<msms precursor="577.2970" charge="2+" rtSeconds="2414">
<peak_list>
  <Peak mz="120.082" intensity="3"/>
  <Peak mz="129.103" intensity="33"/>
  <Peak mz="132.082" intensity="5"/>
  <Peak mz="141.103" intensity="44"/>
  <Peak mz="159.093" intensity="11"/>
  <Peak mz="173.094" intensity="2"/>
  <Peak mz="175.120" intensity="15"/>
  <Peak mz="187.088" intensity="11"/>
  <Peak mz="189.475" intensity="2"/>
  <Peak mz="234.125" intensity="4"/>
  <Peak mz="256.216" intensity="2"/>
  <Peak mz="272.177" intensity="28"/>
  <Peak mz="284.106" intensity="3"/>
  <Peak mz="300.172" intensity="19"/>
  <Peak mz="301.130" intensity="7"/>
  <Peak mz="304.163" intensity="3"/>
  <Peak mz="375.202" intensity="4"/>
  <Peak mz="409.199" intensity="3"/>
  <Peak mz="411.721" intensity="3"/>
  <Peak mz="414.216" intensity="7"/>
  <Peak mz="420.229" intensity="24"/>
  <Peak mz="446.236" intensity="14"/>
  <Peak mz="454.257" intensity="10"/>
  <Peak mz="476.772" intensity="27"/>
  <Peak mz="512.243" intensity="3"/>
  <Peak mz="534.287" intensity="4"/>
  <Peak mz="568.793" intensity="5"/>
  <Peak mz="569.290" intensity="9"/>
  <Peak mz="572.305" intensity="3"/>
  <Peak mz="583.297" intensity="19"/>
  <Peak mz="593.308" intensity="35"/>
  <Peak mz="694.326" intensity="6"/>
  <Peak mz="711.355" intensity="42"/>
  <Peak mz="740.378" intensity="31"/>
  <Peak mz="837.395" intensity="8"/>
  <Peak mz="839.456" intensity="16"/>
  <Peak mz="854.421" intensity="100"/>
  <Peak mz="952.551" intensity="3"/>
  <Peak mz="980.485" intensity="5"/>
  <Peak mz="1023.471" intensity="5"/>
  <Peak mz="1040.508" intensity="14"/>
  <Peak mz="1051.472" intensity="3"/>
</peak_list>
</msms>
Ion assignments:
m/z 175.120: y1 +R
m/z 304.163: y2 +E
m/z 375.202: y3 +A
m/z 446.236: y4 +A
m/z 593.308: y5 +F
m/z 740.378: y6 +F
m/z 854.421: y7 +N
m/z 1040.508: y8 +W
m/z 300.172: b2 +LW
m/z 414.216: b3 +N
m/z 837.395: y7-NH3
m/z 1023.471: y8-NH3
m/z 512.243: y8-NH3++
m/z 272.177: a2
m/z 301.130: internal WN
m/z 120.082: imm. F
m/z 159.093: imm. W
Proposed sequence: LWNFFAAER [almost certain, 99%]
Modifications: none | Molecular formula: C56H76N14O13 | Calculated mass: 1152.5716 Da | Backbone bonds with an ion: 8 of 8 | From protein: Protoporphyrinogen oxidase (C3Y92_18930, A0A4P6I568) | Position in protein: 483-491 | Neutral mass: 1152.579 Da | Order not fixed by the main ion series: none

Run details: Recorded for this sample: material: cells; genotype: wild type; treatment: electron donor: methanol; dose: 20 mM; medium: sulfate basal medium with cobalt and vitamin B12; time: mid-exponential phase. For digestion, trypsin was used. The instrument was Orbitrap Exploris 480, and the fragmentation method was HCD.